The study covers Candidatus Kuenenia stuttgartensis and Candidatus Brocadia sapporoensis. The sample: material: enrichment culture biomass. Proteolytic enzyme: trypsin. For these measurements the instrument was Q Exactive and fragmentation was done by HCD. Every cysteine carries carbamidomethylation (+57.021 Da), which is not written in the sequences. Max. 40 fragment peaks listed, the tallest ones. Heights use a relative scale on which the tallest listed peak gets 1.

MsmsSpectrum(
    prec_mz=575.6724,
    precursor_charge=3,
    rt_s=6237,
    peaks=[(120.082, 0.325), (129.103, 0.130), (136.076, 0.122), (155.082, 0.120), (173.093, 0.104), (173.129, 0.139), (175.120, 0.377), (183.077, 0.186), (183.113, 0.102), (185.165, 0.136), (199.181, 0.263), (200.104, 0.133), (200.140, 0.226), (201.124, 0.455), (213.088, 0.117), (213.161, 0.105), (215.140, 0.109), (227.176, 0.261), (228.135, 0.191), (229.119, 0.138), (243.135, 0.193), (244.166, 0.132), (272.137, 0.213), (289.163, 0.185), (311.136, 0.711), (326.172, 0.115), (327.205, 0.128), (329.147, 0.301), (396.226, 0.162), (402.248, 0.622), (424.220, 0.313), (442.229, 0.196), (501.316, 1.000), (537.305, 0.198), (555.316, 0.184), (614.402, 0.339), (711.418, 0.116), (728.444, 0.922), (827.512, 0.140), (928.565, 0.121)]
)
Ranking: {"EAQILLETVNIVLNR": "99%"}
Modifications: none; Theoretical neutral mass: 1723.9832 Da; Error: +7.0 ppm; Matched intensity: 86%; Backbone bonds with an ion: 11 of 14; Observed mass: 1723.995 Da; Residues the ladder does not order: E1-Q3, L6-E7
Fragment annotation:
501.316,y4
728.444,y6
311.136,b3-H2O
402.248,y3
201.124,int(TV)
175.120,y1
614.402,y5
424.220,b4-H2O
329.147,b3
199.181,int(IL-CO)
227.176,int(IL)
200.140,int(NI-CO)
272.137,y2-NH3
537.305,b5-H2O
442.229,b4
243.135,int(LE)
228.135,int(NI)
183.077,b2-H2O
289.163,y2
555.316,b5
827.512,y7
173.129,int(TV-CO)
185.165,int(IV-CO)
200.104,int(AQ)
327.205,int(VNI)
928.565,y8
711.418,y6-NH3
215.140,int(LE-CO)
213.161,int(IV)
173.093,a2
183.113,int(TV-H2O)